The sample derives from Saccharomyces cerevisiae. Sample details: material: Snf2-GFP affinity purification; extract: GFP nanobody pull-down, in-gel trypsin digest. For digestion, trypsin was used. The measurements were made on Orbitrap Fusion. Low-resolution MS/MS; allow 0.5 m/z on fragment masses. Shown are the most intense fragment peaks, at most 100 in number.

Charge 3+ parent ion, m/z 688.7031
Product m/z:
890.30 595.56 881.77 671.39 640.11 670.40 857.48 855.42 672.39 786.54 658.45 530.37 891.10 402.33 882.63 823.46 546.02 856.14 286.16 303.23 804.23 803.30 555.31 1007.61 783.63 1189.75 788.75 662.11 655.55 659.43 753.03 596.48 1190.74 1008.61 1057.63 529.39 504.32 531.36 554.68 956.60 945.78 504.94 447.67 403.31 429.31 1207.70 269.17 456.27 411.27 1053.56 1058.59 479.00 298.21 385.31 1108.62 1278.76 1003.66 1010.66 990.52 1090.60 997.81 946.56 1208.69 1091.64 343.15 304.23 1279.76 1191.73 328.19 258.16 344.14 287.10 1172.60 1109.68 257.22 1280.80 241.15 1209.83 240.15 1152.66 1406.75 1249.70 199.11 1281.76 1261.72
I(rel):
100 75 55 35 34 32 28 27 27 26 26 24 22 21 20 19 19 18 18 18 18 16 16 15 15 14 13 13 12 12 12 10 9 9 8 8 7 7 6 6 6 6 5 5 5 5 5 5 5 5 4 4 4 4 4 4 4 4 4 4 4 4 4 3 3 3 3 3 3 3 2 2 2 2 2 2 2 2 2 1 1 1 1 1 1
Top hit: [Carbamidomethyl]-NNPQVVNAITVAQQQVQR [more likely than not, 80%]; alternatively anything else [less likely, 20%]
Measured neutral mass: 2063.087 Da
Peaks accounted for: 303.23 is y2, 402.33 is y3, 530.37 is y4, 658.45 is y5, 786.54 is y6, 857.48 is y7, 429.31 is y7^2+, 956.60 is y8, 479.00 is y8^2+, 1057.63 is y9, 529.39 is y9^2+, 890.30 is y16^2+, 286.16 is b2, 823.46 is b7, 1007.61 is b9, 504.32 is b9^2+, 1108.62 is b10, 1207.70 is b11, 1278.76 is b12, 640.11 is b12^2+, 1406.75 is b13, 881.77 is b16^2+, 945.78 is b17^2+, 385.31 is y3-NH3, 269.17 is b2-NH3, 990.52 is b9-NH3, 1090.60 is b10-H2O, 546.02 is b10-H2O^2+, 1189.75 is b11-H2O, 595.56 is b11-H2O^2+, 258.16 is a2, 403.31 is y3 isotope, 531.36 is y4 isotope, 659.43 is y5 isotope, 1008.61 is b9 isotope, 1058.59 is y9 isotope, 1109.68 is b10 isotope, 1190.74 is b11-H2O isotope, 1208.69 is b11 isotope, 1279.76 is b12 isotope